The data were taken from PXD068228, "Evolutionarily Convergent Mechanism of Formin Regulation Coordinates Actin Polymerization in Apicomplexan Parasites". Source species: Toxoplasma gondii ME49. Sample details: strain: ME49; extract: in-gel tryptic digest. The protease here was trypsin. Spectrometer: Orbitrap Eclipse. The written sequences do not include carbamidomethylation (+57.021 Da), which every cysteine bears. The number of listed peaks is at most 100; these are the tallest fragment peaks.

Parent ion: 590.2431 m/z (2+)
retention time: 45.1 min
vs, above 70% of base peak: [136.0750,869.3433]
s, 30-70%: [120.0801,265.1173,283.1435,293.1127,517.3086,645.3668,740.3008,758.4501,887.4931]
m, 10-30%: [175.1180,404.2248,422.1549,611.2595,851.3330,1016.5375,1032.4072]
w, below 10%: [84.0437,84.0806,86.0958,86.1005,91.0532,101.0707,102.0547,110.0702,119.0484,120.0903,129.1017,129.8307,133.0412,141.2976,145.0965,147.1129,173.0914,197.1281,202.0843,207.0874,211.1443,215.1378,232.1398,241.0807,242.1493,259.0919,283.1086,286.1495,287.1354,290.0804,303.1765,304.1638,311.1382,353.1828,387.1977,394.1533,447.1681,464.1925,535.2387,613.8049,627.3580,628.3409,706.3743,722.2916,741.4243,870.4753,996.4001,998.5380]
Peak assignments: 84.0437 [immonium E-H2O], 102.0547 [immonium E], 120.0801 [immonium F], 133.0412 [immonium C(cam)], 136.0750 [immonium Y], 175.1180 [y1], 241.0807 [int EE-H2O], 259.0919 [int EE], 265.1173 [int YE-CO], 283.1435 [a2], 286.1495 [y2-H2O], 287.1354 [y2-NH3], 290.0804 [int CE], 293.1127 [int YE], 304.1638 [y2], 311.1382 [b2], 422.1549 [int YEE], 447.1681 [y3-NH3], 464.1925 [y3], 611.2595 [y4], 722.2916 [y5-H2O], 740.3008 [y5], 851.3330 [y6-H2O], 869.3433 [y6], 1032.4072 [y7]
Sequence: FYEEFCER
Posterior probability: 0.99
Competing matches: -
Modifications: only the fixed ones
Elemental formula: C53H70N12O17S
Calculated mass: 1178.4703 Da
Share of listed intensity explained: 64%
Bonds covered: 7 of 7
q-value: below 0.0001
Protein: MIF4G domain-containing protein (TGME49_269180, S8GIM9)
Protein's organism: Toxoplasma gondii
Neutral mass: 1178.472 Da
Residues the ladder does not order: none